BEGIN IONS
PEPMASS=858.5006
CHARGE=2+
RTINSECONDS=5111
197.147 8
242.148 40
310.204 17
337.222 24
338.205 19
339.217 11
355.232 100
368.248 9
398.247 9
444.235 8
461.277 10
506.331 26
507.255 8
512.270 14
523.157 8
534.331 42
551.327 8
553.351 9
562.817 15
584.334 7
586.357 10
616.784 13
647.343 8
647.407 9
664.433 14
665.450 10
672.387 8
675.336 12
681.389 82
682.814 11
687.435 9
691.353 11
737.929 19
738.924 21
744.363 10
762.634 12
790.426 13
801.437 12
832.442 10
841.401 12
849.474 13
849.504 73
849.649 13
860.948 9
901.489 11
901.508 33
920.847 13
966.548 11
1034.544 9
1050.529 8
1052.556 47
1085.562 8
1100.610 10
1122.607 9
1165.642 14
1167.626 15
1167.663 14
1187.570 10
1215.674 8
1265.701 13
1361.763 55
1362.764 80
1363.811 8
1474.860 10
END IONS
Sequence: QLIPVISDYLLSNLK
Estimated probability: 90%
Other contenders: none found
Modifications: none | Molecular formula: C80H134N18O23 | Theoretical neutral mass: 1714.9869 Da | Explained intensity: 59% | Bonds covered: 6 of 14 | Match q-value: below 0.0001 | Taxon: Homo sapiens | Observed mass: 1714.987 Da
Ions assigned: 242.148 -> b2 | 337.222 -> b3-H2O | 338.205 -> b3-NH3 | 355.232 -> b3 | 461.277 -> y4 | 512.270 -> int. PVISD | 534.331 -> b5-NH3 | 647.407 -> b6-NH3 | 664.433 -> b6 | 672.387 -> y12-H2O^2+ | 675.336 -> int. PVISDY | 681.389 -> y12^2+ | 687.435 -> y6 | 737.929 -> y13^2+ | 849.474 -> b8-NH3 | 849.504 -> parent-H2O^2+ | 1034.544 -> y9-H2O | 1052.556 -> y9 | 1165.642 -> y10 | 1361.763 -> y12 | 1362.764 -> y12 M+1 | 1474.860 -> y13

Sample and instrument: Origin (species): Homo sapiens. Recorded for this sample: material: esophagogastric junction tissue. The digest was prepared with trypsin. Which instrument? autoflex.